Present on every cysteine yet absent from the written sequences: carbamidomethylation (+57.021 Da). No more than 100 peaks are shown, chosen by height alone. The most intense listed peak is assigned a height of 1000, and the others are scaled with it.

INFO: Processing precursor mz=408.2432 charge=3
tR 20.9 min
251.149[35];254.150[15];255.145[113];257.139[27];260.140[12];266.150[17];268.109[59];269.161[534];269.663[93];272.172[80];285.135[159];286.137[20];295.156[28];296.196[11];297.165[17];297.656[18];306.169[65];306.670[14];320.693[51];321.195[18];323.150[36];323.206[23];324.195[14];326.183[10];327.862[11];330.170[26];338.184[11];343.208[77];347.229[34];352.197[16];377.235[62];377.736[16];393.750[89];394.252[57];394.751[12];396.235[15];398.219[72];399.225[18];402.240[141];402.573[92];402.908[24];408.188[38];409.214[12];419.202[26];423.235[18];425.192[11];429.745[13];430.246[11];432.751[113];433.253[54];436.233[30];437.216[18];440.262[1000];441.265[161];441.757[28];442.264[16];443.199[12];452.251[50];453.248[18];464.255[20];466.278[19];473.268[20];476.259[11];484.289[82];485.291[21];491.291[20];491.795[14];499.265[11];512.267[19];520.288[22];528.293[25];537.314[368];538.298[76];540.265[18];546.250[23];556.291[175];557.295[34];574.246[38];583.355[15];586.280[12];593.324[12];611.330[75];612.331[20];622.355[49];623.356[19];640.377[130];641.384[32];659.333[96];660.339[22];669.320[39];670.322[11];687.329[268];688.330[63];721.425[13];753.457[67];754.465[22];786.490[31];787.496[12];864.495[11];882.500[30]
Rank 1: QLVEIGVHSLK (99%)
Molecular formula: C55H95N15O16
Calculated mass: 1221.7081 Da
Precursor mass error: -0.3 ppm
Intensity explained: 19%
Bonds covered: 6 of 10
From protein: Peptidase, U32 family (MXAN_5839, Q1D047)
Position in protein: 234-244
Taxon: Myxococcus xanthus
Peak annotations: [(347.229, "y(3)"), (484.289, "y(4)"), (320.693, "y(6)++"), (753.457, "y(7)"), (377.235, "y(7)++"), (882.500, "y(8)"), (441.757, "y(8)++"), (491.291, "y(9)++"), (327.862, "y(9)+++"), (466.278, "y(4)-H2O"), (864.495, "y(8)-H2O"), (432.751, "y(8)-H2O++"), (323.206, "b(3)-H2O"), (324.195, "b(3)-NH3"), (452.251, "b(4)-H2O"), (622.355, "b(6)-H2O"), (721.425, "b(7)-H2O"), (429.745, "b(8)-H2O++"), (473.268, "b(9)-H2O++"), (402.240, "precursor-H2O+++"), (321.195, "y(6)++ M+1"), (377.736, "y(7)++ M+1"), (402.573, "precursor-H2O+++ M+1"), (402.908, "precursor-H2O+++ M+2"), (430.246, "b(8)-H2O++ M+1"), (433.253, "y(8)-H2O++ M+1"), (485.291, "y(4) M+1"), (491.795, "y(9)++ M+1"), (623.356, "b(6)-H2O M+1"), (754.465, "y(7) M+1")]

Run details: The sample was prepared from Myxococcus xanthus DK 1622. Experimental condition: strain: DK1622 background; material: cells. Digestion enzyme: trypsin. The measurements used Orbitrap Exploris 480 as the mass spectrometer and HCD for fragmentation.